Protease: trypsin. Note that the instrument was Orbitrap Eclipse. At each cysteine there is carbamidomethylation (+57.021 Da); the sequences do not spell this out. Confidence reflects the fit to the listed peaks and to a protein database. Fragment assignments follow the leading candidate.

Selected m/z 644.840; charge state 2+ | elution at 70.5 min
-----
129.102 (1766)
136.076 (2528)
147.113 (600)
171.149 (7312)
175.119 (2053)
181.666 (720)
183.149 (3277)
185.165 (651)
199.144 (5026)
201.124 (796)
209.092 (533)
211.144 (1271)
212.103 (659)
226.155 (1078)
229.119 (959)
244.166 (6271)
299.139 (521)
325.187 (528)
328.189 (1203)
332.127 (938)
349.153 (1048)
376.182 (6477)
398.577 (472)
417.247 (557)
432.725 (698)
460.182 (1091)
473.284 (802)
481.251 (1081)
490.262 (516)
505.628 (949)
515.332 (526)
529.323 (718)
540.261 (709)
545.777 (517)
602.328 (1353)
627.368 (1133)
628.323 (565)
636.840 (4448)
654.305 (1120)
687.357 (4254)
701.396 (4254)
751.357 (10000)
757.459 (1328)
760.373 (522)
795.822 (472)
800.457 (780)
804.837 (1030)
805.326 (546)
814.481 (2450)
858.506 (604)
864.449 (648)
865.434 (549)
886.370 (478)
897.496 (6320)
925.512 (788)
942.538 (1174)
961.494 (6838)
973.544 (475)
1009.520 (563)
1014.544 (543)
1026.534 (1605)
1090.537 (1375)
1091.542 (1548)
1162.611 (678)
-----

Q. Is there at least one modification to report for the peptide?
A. Yes (oxidation on M9).

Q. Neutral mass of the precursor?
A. From (m/z − 1.00728) × 2 we get 1287.665 Da.

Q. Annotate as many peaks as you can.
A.
a2: 171.149
y1: 175.119
b2: 199.144
LPN internal: 325.187
b3: 328.189
y6(2+): 376.182
y7(2+): 432.725
y8(2+): 481.251
y4: 540.261
y9(2+): 545.777
y5: 654.305
y6-CH4SO: 687.357
y6: 751.357
y7: 864.449
y8-CH4SO: 897.496
y8: 961.494
y9-CH4SO: 1026.534
y9: 1090.537
y9+i: 1091.542

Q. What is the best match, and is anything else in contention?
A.
#1 VVEPLPNAM(+15.99)FR	0.99

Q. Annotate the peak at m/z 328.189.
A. At m/z 328.189 the ion is b3, which denotes the first 3 residues (VVE), charge 1+.

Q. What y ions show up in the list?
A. y1, y4, y5, y6, y7, y8 and y9.

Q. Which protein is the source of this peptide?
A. Translation initiation factor IF-1 (infA, P9WKK3), residues 14 to 24.